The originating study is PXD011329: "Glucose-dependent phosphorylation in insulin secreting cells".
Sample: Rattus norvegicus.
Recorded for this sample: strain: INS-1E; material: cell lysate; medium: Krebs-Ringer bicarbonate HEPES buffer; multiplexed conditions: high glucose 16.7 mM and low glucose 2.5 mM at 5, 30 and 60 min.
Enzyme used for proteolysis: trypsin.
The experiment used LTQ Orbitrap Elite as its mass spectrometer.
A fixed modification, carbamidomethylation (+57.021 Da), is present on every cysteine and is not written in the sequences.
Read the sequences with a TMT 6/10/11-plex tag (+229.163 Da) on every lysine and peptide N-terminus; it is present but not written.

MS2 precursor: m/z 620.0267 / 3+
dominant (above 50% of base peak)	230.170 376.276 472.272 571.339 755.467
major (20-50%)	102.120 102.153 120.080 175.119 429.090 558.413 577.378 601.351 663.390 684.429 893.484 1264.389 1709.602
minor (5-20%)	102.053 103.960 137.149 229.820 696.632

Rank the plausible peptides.
- NQVIAPLTEELVFR	99%

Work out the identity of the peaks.
120.080 imm. F; 175.119 y1+; 230.170 whole tag; 472.272 b2+; 571.339 b3+; 663.390 y5+; 684.429 b4+; 755.467 b5+; 893.484 y7+

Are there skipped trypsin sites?
The peptide contains none.